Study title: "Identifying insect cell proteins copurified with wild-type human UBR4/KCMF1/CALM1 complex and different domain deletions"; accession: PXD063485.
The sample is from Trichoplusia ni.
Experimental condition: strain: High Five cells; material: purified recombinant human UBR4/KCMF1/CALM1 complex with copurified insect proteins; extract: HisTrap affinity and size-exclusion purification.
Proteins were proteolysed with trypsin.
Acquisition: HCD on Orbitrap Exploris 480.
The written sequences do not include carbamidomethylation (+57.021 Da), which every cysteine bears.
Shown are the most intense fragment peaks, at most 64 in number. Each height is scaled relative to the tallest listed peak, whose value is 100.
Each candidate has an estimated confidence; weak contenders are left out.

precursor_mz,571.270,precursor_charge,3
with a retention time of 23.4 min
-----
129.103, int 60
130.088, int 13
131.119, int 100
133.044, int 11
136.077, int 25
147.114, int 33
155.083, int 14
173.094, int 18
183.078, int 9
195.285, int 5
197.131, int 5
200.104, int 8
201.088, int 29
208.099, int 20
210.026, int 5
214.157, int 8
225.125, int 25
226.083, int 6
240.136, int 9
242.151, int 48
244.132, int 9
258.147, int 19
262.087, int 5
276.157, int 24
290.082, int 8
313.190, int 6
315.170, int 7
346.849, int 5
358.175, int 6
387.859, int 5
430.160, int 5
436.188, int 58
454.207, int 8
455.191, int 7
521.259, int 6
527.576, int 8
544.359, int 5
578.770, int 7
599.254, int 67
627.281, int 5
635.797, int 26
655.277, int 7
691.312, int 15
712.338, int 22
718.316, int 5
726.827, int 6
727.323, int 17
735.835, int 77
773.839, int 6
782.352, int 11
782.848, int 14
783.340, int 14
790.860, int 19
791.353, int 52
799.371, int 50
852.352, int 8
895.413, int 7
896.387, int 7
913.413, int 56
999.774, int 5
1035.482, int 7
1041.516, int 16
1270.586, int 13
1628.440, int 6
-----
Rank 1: LQAENDKNSLYCEK - confident, 99%
Modifications: only the fixed ones; Matched intensity: 77%; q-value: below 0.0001; From protein: Ankyrin repeat domain-containing protein 17 isoform X1 (LOC113496677, A0A7E5VUF2); Observed mass: 1710.788 Da
Interpreted peaks: [(147.11, "y1"), (276.16, "y2"), (436.19, "y3"), (599.25, "y4"), (712.34, "y5"), (799.37, "y6"), (913.41, "y7"), (1041.52, "y8"), (521.26, "y8^2"), (578.77, "y9^2"), (1270.59, "y10"), (635.80, "y10^2"), (735.84, "y12^2"), (242.15, "b2"), (313.19, "b3"), (129.10, "y1-H2O"), (130.09, "y1-NH3"), (258.15, "y2-H2O"), (782.35, "y6-NH3"), (895.41, "y7-H2O"), (896.39, "y7-NH3"), (627.28, "y10-NH3^2"), (691.31, "y11-H2O^2"), (726.83, "y12-H2O^2"), (727.32, "y12-NH3^2"), (790.86, "y13-H2O^2"), (791.35, "y13-NH3^2"), (225.13, "b2-NH3"), (214.16, "a2"), (173.09, "int. AE-CO"), (183.08, "int. AE-H2O"), (200.10, "int. QA"), (201.09, "int. AE"), (244.13, "int. DK"), (262.09, "int. CE-CO"), (290.08, "int. CE"), (315.17, "int. NSL"), (358.18, "int. NDK"), (430.16, "int. AEND"), (133.04, "C(cam) immonium"), (136.08, "Y immonium")]